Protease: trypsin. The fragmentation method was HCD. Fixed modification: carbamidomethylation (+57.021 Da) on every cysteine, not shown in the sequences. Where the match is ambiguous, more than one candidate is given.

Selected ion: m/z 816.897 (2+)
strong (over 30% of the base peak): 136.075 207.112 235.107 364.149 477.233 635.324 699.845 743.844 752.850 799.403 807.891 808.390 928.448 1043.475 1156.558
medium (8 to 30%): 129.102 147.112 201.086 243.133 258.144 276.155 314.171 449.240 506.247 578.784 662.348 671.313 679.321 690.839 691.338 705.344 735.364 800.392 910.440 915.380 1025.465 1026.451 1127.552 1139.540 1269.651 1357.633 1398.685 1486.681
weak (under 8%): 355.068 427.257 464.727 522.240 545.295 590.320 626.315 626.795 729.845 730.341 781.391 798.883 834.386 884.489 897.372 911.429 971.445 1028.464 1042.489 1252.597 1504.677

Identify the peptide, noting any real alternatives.
YAELLDEHRTEQ[Deamidated]K 99%

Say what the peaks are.
y1 at 147.112, y2 at 276.155, y4 at 506.247, y5 at 662.348, y6 at 799.403, y7 at 928.448, y7^2+ at 464.727, y8 at 1043.475, y8^2+ at 522.240, y9 at 1156.558, y9^2+ at 578.784, y10 at 1269.651, y10^2+ at 635.324, y11 at 1398.685, y11^2+ at 699.845, y12^2+ at 735.364, b2 at 235.107, b3 at 364.149, b4 at 477.233, b5 at 590.320, b6 at 705.344, b7 at 834.386, b8 at 971.445, b9 at 1127.552, b11 at 1357.633, b11^2+ at 679.321, b12 at 1486.681, b12^2+ at 743.844, y1-18 at 129.102, y2-18 at 258.144, y6-18 at 781.391, y7-18 at 910.440, y8-18 at 1025.465, y8-17 at 1026.451, y9-17 at 1139.540, y10-18^2+ at 626.315, y11-18^2+ at 690.839, y11-17^2+ at 691.338, a2 at 207.112, a4 at 449.240, p-18^2+ at 807.891, internal AE at 201.086, internal EL at 243.133, internal AEL at 314.171, internal AELL at 427.257, Imm-Y at 136.075, p-18^2+ 13C at 808.390

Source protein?
Beta-taxilin (TXLNB, Q8N3L3), residues 169 to 181.